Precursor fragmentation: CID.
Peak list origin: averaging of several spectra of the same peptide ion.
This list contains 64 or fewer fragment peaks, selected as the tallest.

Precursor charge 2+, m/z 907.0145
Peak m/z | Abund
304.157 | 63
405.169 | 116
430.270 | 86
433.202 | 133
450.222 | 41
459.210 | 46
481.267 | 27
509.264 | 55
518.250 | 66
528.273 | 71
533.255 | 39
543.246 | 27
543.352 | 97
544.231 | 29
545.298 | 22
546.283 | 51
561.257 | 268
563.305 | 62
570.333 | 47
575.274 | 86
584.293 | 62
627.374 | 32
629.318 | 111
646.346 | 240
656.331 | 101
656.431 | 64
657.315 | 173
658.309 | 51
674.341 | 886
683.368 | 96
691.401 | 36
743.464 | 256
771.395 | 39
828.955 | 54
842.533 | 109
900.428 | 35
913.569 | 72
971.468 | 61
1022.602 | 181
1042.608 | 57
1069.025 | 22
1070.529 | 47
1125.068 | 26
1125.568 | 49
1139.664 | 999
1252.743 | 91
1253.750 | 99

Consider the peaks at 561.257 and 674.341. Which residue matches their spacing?
The gap is 113.084, which matches leucine or isoleucine (L/I), residue mass 113.084.

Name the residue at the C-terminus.
Arginine (R).

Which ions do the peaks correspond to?
y4 at 430.27; y5 +L at 543.35; y6 +L at 656.43; y7 +S at 743.46; y8 +V at 842.53; y9 +A at 913.57; y10 +E at 1042.61; y11 +P at 1139.66; y11++ at 570.33; y12 +L at 1252.74; y15++ +FEQ at 828.96; b3 +GVF at 304.16; b4 +E at 433.20; b5 +Q at 561.26; b6 +L at 674.34; b7 +P at 771.40; b8 +E at 900.43; b9 +A at 971.47; b10 +V at 1070.53; b5-H2O at 543.25; b5-NH3 at 544.23; b6-H2O at 656.33; b6-NH3 at 657.32; a5 at 533.26; a6 at 646.35; int FEQ at 405.17; int FEQL at 518.25; b6-NH3 M+1 at 658.31; y12 M+1 at 1253.75

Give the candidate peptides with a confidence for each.
* GVFEQLPEAVSLLALAR: 99%

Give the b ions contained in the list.
b3, b4, b5, b6, b7, b8, b9 and b10.

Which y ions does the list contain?
y4, y5, y6, y7, y8, y9, y10, y11, y12 and y15.

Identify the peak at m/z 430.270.
For m/z 430.270, the assignment is y4: the last 4 residues (ALAR), charge 1+.